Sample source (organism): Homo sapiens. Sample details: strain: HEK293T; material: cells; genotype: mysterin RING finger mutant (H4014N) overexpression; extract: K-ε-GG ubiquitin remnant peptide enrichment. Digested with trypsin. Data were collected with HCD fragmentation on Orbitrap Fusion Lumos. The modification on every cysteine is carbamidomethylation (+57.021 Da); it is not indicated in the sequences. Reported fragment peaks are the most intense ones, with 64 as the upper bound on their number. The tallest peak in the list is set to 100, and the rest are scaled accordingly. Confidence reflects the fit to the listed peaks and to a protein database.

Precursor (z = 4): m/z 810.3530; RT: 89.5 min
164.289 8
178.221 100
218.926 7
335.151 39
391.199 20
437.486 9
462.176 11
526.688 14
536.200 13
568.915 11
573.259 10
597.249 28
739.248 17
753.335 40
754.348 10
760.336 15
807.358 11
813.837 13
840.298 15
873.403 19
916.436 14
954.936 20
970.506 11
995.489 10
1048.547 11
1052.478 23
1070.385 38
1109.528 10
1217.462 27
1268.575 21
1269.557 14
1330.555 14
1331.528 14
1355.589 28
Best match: CHDYYTTEFLYNLYSSEGK(gg)GVFDCR (99%)
Formula: C143H200N36O47S2
Calculated mass: 3237.3808 Da
Precursor mass error: +0.6 ppm
Bond coverage: 13 of 24
Protein match: ATP-dependent 6-phosphofructokinase, liver type (PFKL, P17858)
Residues: 630-654
Organism: Homo sapiens
Measured neutral mass: 3237.383 Da
Residues whose order the peaks leave open: C1-Y5, T7-E8, N12-Y14, S16-E17, G20-V21, F22-D23, C24-R25
Peaks accounted for: y2 = 335.15, y4 = 597.25, y6 = 753.34, y7 = 995.49, y8 = 1052.48, y10 = 1268.58, y11 = 1355.59, y14++ = 873.40, y15++ = 954.94, b5 = 739.25, b6 = 840.30, b8 = 1070.39, b9 = 1217.46, b10 = 1330.56, y13-H2O++ = 807.36, b7-H2O++ = 462.18, b8-H2O++ = 526.69, internal LYN = 391.20